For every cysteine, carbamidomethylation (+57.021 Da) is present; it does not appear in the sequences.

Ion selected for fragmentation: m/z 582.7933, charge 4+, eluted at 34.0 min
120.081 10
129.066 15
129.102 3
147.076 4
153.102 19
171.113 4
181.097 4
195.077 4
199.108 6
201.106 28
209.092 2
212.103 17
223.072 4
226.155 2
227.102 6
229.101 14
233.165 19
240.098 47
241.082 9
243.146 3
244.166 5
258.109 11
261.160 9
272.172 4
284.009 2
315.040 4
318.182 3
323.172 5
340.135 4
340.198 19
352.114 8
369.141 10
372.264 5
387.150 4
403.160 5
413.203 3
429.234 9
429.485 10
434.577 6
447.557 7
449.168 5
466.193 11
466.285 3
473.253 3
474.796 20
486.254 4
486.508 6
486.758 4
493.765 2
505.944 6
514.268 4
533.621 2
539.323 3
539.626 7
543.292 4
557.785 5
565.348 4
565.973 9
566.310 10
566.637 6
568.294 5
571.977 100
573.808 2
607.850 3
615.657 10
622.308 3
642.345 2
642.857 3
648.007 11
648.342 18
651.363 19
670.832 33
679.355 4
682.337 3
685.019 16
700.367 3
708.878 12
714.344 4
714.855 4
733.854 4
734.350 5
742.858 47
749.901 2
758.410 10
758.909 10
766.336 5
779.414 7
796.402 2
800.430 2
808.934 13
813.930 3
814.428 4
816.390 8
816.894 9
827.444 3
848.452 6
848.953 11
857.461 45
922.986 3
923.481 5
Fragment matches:
171.113: int LG
181.097: int PT-H2O
199.108: int PT
201.106: int PM-CO
209.092: int EP-H2O
227.102: int EP
229.101: int PM
240.098: b2-H2O
241.082: b2-NH3
258.109: b2
272.172: y2
369.141: b3-H2O
387.150: b3
413.203: int PTVD
434.577: y11+++
466.193: b4-H2O
466.285: y8-NH3++
474.796: y8++
486.254: y17++++
486.508: y17++++ isotope
486.758: y17++++ 2nd isotope
505.944: y13+++
539.323: y9++
539.626: y14+++
571.977: y15+++
607.850: y10++
615.657: y16+++
642.857: y11-NH3++
648.007: y17+++
648.342: y17+++ isotope
651.363: y11++
700.367: y12-NH3++
708.878: y12++
749.901: y13-NH3++
758.410: y13++
758.909: y13++ isotope
808.934: y14++
848.452: y15-H2O++
848.953: y15-NH3++
857.461: y15++
922.986: y16++
923.481: y16++ isotope
ID: EQEPMPTVDSHEPRLGPRPR
Reliability: 99%
Mods: none; Monoisotopic mass: 2327.1441 Da; Precursor mass error: +0.0 ppm; Share of listed intensity explained: 54%; From protein: Jupiter microtubule associated homolog 2 (JPT2, Q9H910); Taxon: Homo sapiens; Measured neutral mass: 2327.144 Da; Stretches of unproven order: E1-Q2, P13-R18, P19-R20

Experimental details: The biological material was derived from Homo sapiens. For digestion, trypsin was used. Frag. method: HCD.